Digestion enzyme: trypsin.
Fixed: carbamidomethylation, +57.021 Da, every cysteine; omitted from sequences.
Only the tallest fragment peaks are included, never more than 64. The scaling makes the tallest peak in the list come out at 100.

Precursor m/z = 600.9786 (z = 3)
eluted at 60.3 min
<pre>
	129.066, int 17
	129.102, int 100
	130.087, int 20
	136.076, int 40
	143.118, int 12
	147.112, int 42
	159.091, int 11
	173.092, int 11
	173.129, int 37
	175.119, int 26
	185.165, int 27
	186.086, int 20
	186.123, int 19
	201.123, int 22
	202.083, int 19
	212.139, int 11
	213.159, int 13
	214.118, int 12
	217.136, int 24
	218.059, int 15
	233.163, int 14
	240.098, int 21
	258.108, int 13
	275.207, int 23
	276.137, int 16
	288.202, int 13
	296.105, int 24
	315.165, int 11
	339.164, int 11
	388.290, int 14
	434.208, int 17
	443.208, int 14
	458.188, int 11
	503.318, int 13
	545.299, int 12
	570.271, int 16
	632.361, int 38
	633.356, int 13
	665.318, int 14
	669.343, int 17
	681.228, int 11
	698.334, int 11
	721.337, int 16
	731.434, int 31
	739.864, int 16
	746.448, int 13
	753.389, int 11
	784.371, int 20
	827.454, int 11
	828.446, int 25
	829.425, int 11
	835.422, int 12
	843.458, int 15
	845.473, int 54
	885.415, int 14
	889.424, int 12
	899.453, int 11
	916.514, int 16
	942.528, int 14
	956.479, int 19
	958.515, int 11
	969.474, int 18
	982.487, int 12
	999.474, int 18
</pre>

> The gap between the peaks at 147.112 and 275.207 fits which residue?
The spacing comes out at 128.095. That corresponds to lysine (K), residue mass 128.095.

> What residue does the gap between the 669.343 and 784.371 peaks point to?
Gap 115.028: aspartate (D), residue mass 115.027.

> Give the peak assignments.
- 129.102: y1-H2O
- 845.473: y7
- 147.112: y1
- 632.361: y5
- 731.434: y6
- 828.446: y7-NH3
- 275.207: y2
- 784.371: b6
- 130.087: y1-NH3
- 669.343: b5
- 434.208: b7-H2O++
- 916.514: y8
- 276.137: b2
- 570.271: b4
- 388.290: y3
- 885.415: b7
- 443.208: b7++
- 503.318: y4
- 212.139: b2-CH4SO
- 458.188: internal-NVED

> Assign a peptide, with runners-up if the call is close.
M(+15.99)KFFVDTANVEDIKK, 99%